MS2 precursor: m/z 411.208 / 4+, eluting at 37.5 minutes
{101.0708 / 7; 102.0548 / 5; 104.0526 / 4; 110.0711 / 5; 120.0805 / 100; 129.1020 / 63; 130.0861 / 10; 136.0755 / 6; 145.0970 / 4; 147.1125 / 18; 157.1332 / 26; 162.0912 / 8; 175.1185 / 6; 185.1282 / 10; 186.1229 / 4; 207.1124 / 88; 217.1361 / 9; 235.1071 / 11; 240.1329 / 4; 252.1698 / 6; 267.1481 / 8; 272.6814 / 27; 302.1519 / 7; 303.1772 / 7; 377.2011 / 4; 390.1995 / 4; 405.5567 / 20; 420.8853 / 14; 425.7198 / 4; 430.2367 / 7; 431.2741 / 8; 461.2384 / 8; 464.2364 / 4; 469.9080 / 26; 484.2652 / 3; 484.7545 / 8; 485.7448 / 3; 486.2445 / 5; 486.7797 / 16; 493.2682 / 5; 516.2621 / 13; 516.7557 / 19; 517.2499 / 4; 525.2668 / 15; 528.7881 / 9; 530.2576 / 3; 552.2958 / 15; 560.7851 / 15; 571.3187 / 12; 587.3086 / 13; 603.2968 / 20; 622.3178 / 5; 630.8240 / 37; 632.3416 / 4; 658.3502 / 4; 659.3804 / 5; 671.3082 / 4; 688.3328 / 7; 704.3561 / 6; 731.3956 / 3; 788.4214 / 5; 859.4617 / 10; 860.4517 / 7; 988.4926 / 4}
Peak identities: y1 +K 147.1125 | y3 +TE 377.2011 | y5 +PE 603.2968 | y5^2+ 302.1519 | y6 +K 731.3956 | y8 +QE 988.4926 | y10^2+ +GK 587.3086 | y11^2+ +S 630.8240 | y11^3+ 420.8853 | y12^2+ +F 704.3561 | y12^3+ 469.9080 | b2 +SF 235.1071 | y1-H2O 129.1020 | y1-NH3 130.0861 | y8-H2O^2+ 485.7448 | a2 207.1124 | int. GK 186.1229 | Imm-Q 101.0708 | Imm-E 102.0548 | Imm-F 120.0805
Best candidate: SFFSGKQEKPETEK
How sure: almost certain, 99%
PTMs: none
Formula: C73H112N18O25
Intensity explained: 54%
Observed mass: 1640.803 Da
Residues whose order the peaks leave open: S1-F2, G5-K6, Q7-E8, P10-E11, T12-E13
Apparently also in the isolation window: KMLAEDLKQR (3+, m/z 411.23): y1 175.1185 | y2 303.1772 | y3 431.2741 | y5 659.3804 | b6 688.3328 | y6 788.4214 | y7 859.4617

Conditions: The proteins were cleaved with trypsin. Fragmentation by HCD; spectra measured on Orbitrap Exploris 480.